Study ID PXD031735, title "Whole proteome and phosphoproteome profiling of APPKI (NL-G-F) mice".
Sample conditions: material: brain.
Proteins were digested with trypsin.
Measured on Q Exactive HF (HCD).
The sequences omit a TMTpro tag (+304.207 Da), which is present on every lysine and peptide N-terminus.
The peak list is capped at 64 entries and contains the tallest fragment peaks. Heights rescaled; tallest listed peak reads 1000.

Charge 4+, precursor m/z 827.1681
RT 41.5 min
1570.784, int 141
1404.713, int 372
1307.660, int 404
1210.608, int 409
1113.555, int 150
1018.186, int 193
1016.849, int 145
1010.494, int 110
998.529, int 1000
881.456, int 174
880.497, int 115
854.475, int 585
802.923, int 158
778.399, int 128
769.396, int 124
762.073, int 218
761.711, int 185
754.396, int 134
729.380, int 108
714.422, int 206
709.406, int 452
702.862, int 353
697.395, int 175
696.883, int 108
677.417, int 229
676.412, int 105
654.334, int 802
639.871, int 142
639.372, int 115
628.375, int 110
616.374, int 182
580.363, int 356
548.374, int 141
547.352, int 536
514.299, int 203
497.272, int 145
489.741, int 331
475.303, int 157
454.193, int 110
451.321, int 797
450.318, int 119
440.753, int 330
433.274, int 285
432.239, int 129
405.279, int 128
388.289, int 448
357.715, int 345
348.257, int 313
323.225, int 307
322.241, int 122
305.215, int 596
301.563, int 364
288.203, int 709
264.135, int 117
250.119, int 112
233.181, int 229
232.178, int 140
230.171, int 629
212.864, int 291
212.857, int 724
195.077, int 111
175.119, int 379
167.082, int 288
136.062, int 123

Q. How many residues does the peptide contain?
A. 17 amino acid residues.

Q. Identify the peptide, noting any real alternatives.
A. QKIDS[Phospho]DDDEEKEGDEEK
Estimated probability: 99%

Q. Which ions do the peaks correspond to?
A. 305.215: whole tag; 405.279: a1; 433.274: b1; 451.321: y1; 547.352: b4++; 580.363: y2; 639.372: b6-H3PO4++; 639.871: b6-H3PO4++ iso1; 696.883: b7-H3PO4++; 709.406: y3; 754.396: b8-H3PO4++; 881.456: y5; 1010.494: y6

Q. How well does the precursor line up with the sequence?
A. We calculate m/z 827.1658, so the error is +2.8 ppm.

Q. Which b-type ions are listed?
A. b1 and b4.

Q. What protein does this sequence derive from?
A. Protein IWS1 homolog (Iws1, Q8C1D8), residues 317 to 333.

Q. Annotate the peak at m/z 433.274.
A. The signal at m/z 433.274 is annotated b1: the first residue (Q), charge 1+.